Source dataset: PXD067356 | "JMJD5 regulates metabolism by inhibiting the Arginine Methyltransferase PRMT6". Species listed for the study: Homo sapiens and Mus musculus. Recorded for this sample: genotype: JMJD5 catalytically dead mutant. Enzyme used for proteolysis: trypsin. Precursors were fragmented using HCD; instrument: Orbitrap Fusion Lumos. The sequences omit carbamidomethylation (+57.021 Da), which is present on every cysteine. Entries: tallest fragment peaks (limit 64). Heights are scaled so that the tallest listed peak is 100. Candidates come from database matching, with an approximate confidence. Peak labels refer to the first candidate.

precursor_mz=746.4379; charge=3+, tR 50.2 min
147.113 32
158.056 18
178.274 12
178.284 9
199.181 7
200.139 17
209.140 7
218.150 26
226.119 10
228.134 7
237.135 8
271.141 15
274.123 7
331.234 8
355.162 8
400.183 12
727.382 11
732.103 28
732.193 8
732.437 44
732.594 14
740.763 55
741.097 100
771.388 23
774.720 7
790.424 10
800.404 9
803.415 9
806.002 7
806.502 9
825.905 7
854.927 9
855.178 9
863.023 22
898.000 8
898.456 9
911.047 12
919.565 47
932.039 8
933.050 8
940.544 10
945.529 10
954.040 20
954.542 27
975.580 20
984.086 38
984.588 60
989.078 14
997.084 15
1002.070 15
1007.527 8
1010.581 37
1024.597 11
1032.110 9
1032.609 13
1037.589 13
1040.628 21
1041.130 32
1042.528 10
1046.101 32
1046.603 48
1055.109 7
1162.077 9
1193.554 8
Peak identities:
m/z 147.113: y1
m/z 218.150: y2
m/z 331.234: y3
m/z 806.002: y14^2
m/z 863.023: y15^2
m/z 919.565: y16^2
m/z 984.086: y17^2
m/z 1040.628: y18^2
m/z 158.056: b1
m/z 271.141: b2
m/z 400.183: b3
m/z 790.424: b13^2
m/z 954.040: b16^2
m/z 1010.581: b17^2
m/z 1046.101: b18^2
m/z 200.139: y2-H2O
m/z 911.047: y16-NH3^2
m/z 975.580: y17-NH3^2
m/z 1032.110: y18-NH3^2
m/z 945.529: b16-NH3^2
m/z 1002.070: b17-NH3^2
m/z 1037.589: b18-NH3^2
m/z 740.763: parent-NH3^3
m/z 228.134: internal LN
m/z 741.097: parent-NH3^3+i
m/z 806.502: y14^2+i
m/z 954.542: b16^2+i
m/z 984.588: y17^2+i
m/z 1032.609: y18-NH3^2+i
m/z 1041.130: y18^2+i
m/z 1046.603: b18^2+i
Top hit: [Carbamyl]-NLELNGLILRERDLTILAK, probable
Elemental formula: C98H173N29O30
Mass error: +0.7 ppm
Matched intensity: 68%
Bond coverage: 9 of 18
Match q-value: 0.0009
Order not fixed by the main ion series: G6-D13, L14-I16